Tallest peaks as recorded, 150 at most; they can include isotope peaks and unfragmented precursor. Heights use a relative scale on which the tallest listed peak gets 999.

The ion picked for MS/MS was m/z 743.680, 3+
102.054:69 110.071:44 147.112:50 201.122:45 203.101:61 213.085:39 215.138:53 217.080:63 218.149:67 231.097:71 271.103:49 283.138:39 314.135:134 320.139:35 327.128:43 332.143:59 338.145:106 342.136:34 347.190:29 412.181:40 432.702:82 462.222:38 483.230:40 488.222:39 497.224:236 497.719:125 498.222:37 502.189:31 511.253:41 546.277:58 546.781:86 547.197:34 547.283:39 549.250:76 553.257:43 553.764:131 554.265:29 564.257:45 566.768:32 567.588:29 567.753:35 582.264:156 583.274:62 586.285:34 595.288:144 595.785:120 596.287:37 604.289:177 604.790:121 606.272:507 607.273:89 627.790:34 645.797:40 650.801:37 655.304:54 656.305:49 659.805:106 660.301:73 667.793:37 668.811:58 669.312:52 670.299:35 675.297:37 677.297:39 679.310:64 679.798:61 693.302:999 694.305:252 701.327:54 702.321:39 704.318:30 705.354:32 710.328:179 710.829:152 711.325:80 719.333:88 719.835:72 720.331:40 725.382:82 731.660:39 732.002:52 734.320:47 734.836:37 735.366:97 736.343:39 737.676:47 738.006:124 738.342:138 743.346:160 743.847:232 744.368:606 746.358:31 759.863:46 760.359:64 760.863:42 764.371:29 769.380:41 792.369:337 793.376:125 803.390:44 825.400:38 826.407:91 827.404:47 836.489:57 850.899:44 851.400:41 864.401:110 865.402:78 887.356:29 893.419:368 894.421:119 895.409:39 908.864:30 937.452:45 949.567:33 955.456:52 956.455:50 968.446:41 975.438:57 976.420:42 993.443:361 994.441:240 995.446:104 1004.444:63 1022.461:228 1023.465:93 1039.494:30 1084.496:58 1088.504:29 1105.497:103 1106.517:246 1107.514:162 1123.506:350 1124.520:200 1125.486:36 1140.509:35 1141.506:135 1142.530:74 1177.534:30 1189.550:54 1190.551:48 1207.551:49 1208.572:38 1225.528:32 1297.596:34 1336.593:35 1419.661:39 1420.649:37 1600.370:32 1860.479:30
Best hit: EAHPFPGQEITETVSGSDEAK
Probability: 0.99
Modified residues: none | Molecular formula: C95H145N25O37 | Theoretical neutral mass: 2228.0233 Da | Explained intensity: 67% | Backbone bonds with an ion: 17 of 20 | Order not shown by the fragments: E1-H3, P4-F5
Ion assignments: 147.11 is y1; 218.15 is y2; 347.19 is y3; 462.22 is y4; 549.25 is y5; 606.27 is y6; 693.30 is y7; 792.37 is y8; 893.42 is y9; 1022.46 is y10; 1123.51 is y11; 338.15 is b3; 582.26 is b5; 679.31 is b6; 736.34 is b7; 864.40 is b8; 432.70 is b8++; 993.44 is b9; 497.22 is b9++; 1106.52 is b10; 553.76 is b10++; 604.29 is b11++; 668.81 is b12++; 719.33 is b13++; 201.12 is y2-NH3; 675.30 is y7-H2O; 1004.44 is y10-H2O; 1105.50 is y11-H2O; 553.26 is y11-H2O++; 564.26 is b5-H2O; 975.44 is b9-H2O; 976.42 is b9-NH3; 488.22 is b9-H2O++; 1088.50 is b10-H2O; 1189.55 is b11-H2O; 595.29 is b11-H2O++; 659.81 is b12-H2O++; 1419.66 is b13-H2O; 710.33 is b13-H2O++; 759.86 is b14-H2O++; 760.36 is b14-NH3++; 102.05 is a1; 737.68 is precursor-H2O+++; 738.01 is precursor-NH3+++; 203.10 is internal TE-CO; 213.09 is internal TE-H2O; 215.14 is internal IT; 231.10 is internal TE; 283.14 is internal PGQ; 314.14 is internal TET-H2O; 332.14 is internal TET; 412.18 is internal PGQE; 656.31 is internal PFPGQE; 110.07 is Imm-H; 554.27 is b10++ isotope; 595.79 is b11-H2O++ isotope; 596.29 is b11-H2O++ 2nd isotope; 604.79 is b11++ isotope; 607.27 is y6 isotope; 660.30 is b12-H2O++ isotope; 669.31 is b12++ isotope; 694.31 is y7 isotope; 710.83 is b13-H2O++ isotope; 711.33 is b13-H2O++ 2nd isotope; 719.84 is b13++ isotope; 720.33 is b13++ 2nd isotope; 738.34 is precursor-NH3+++ isotope; 760.86 is b14-NH3++ isotope; 793.38 is y8 isotope; 865.40 is b8 isotope; 894.42 is y9 isotope; 994.44 is b9 isotope; 995.45 is b9 2nd isotope; 1023.47 is y10 isotope; 1107.51 is b10 isotope; 1190.55 is b11-H2O isotope

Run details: Sample conditions: run type: standard. Peptide fragmentation: HCD. Origin: chemical peptide synthesis.